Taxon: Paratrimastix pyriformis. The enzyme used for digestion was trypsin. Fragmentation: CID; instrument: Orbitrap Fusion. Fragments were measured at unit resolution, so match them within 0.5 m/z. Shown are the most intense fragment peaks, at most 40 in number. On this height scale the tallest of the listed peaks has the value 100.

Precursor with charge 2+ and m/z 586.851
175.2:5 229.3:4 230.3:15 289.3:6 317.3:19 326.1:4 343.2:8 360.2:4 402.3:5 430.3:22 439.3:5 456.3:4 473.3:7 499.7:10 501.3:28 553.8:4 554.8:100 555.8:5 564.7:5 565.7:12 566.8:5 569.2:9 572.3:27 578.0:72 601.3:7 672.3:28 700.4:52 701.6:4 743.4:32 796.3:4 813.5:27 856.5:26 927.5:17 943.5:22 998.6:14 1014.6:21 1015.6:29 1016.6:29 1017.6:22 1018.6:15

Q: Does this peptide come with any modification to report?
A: Yes. Modification(s): a TMT 6/10/11-plex tag on the N-terminus.

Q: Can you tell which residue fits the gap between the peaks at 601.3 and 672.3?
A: For a gap of 71.0, the match is alanine (A), with residue mass 71.0.

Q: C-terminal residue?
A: R (arginine).

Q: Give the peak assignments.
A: 175.2 = y1; 360.2 = y3; 601.3 = y5; 672.3 = y6; 743.4 = y7; 856.5 = y8; 317.3 = b1; 430.3 = b2; 501.3 = b3; 572.3 = b4; 700.4 = b5; 813.5 = b6; 927.5 = b7; 998.6 = b8; 343.2 = y3-NH3; 456.3 = y4-NH3; 796.3 = b6-NH3; 289.3 = a1; 402.3 = a2; 578.0 = parent-H2O++; 701.6 = b5 iso1

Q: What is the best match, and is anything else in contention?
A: (tmt)-SLAAQINAR (very strong)

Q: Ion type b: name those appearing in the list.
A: b1, b2, b3, b4, b5, b6, b7 and b8.

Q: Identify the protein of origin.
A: Nuclear pore complex protein Nup85 (PAPYR_4953, A0ABQ8UMD2), residues 221 to 229.

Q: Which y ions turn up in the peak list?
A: y1, y3, y5, y6, y7 and y8.